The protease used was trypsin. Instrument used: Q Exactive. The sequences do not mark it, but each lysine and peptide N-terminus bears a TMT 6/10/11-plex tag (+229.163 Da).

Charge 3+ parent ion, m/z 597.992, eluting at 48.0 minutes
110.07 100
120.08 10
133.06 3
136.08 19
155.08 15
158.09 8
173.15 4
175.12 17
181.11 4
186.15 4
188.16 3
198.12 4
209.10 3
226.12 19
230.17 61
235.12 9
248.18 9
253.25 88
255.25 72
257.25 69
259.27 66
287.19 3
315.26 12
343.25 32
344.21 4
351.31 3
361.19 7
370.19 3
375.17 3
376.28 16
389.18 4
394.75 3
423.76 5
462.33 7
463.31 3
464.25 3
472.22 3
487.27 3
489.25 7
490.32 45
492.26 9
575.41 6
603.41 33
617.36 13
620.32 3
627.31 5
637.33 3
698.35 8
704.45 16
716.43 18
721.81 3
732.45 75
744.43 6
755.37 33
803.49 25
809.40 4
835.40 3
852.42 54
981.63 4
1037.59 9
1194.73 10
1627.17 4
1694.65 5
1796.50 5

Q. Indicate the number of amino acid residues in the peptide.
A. 14 amino acid residues.

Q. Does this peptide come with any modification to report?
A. No, there is none to report.

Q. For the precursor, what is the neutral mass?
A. Neutral mass: 1790.954 Da; formula: (m/z − 1.00728) × 3.

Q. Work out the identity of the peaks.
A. 175.12 y1 +R; 464.25 y4 +TTS; 627.31 y5 +Y; 698.35 y6 +A; 755.37 y7 +G; 852.42 y8 +P; 343.25 b1 +L; 490.32 b2 +F; 603.41 b3 +L; 732.45 b4 +E; 803.49 b5 +A; 1037.59 b7 +HP; 158.09 y1-NH3; 835.40 y8-NH3; 315.26 a1; 462.33 a2; 575.41 a3; 704.45 a4; 155.08 internal PG; 181.11 internal AH-CO; 209.10 internal AH; 226.12 internal PGA; 235.12 internal HP; 389.18 internal PGAY; 110.07 Imm-H; 120.08 Imm-F; 136.08 Imm-Y; 230.17 tag ion

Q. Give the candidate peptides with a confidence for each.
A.
* LFLEAHPGAYTTSR, probability 0.99